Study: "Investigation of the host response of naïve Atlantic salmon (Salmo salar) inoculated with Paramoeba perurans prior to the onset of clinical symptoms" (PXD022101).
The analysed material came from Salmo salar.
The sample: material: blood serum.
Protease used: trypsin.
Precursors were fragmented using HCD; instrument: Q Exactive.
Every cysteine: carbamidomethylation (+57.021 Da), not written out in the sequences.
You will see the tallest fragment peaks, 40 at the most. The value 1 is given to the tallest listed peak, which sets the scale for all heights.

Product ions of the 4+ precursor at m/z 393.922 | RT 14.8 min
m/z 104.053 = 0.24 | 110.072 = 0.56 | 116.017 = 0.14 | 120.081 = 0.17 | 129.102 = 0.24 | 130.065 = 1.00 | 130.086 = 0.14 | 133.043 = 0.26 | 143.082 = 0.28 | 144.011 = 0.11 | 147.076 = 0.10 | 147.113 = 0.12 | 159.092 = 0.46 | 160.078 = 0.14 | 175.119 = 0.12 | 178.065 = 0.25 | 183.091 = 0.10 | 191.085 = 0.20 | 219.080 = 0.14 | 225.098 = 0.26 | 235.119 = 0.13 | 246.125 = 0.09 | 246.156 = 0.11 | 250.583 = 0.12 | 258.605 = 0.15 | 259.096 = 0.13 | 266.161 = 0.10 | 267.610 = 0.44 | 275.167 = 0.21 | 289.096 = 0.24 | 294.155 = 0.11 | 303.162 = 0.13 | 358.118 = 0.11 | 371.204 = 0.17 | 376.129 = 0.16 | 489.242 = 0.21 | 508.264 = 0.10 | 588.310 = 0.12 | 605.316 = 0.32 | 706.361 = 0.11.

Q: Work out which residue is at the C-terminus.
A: K, lysine.

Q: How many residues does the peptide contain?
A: Its length is 13 residues.

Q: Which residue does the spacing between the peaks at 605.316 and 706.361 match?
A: With a residue mass of 101.048, threonine (T) matches the gap of 101.045.

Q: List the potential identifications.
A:
* CQSWSSMTPHSHK, probability 99%

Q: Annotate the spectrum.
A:
104.05 → M immonium
110.07 → H immonium
129.10 → y1-H2O
130.09 → y1-NH3
133.04 → a1
147.11 → y1
159.09 → W immonium
191.09 → int. SM-CO
219.08 → int. SM
225.10 → int. HS
235.12 → int. PH
246.13 → y4-NH3++
266.16 → y2-H2O
289.10 → b2
294.16 → y5-H2O++
303.16 → y5++
358.12 → b3-H2O
371.20 → y3
376.13 → b3
508.26 → y4
605.32 → y5
706.36 → y6

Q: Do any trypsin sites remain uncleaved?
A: Zero.

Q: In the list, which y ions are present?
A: y1, y3, y4, y5 and y6.

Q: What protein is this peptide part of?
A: Plasminogen (plg, A0A1S3S8H0), residues 390 to 402.

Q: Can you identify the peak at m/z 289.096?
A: The signal at m/z 289.096 corresponds to b2, namely the first 2 residues (CQ), charge 1+.